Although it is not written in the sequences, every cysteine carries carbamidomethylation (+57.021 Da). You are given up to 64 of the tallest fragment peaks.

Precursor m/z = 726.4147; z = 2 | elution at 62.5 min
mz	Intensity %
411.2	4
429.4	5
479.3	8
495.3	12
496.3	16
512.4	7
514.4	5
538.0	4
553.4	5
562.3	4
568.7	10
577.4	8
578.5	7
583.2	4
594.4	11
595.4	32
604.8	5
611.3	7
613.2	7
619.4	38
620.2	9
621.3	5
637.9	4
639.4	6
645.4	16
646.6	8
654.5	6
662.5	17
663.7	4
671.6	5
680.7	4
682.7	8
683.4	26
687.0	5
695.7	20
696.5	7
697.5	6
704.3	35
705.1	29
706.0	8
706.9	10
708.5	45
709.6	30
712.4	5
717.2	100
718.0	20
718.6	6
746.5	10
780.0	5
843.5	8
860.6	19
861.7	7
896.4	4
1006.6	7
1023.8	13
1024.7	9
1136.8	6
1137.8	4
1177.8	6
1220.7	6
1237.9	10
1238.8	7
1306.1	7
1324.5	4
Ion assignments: 645.4 = y5 | 746.5 = y6 +T | 860.6 = y7 +N | 1023.8 = y8 +Y | 512.4 = y8²⁺ | 1136.8 = y9 +L | 1237.9 = y10 +T | 619.4 = y10²⁺ | 429.4 = b4 | 1177.8 = b10 | 514.4 = y4-H2O | 843.5 = y7-NH3 | 1006.6 = y8-NH3 | 1220.7 = y10-NH3 | 411.2 = b4-H2O | 717.2 = precursor-H2O²⁺ | 861.7 = y7 iso1 | 1024.7 = y8 iso1 | 1137.8 = y9 iso1 | 1238.8 = y10 iso1
Putative IDs:
#1 TITLYNTLTRQK, probability 0.99
PTMs: none
Error: +0.3 ppm
Matched intensity: 37%
Backbone bonds with an ion: 7 of 11
Protein: Cysteine--tRNA ligase (cysS, Q06752)

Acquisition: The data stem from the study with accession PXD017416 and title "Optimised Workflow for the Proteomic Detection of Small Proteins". Species: Bacillus subtilis subsp. subtilis str. 168. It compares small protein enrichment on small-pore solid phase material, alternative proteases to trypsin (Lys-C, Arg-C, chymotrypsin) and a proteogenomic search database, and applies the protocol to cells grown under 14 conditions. Sample details: strain: 168 trp+; material: cells; extract: Lys-C digest; method: LTQ Orbitrap Elite, CID. Digestion: trypsin. The spectra were recorded with CID fragmentation. Expect fragment mass errors of up to 0.5 m/z.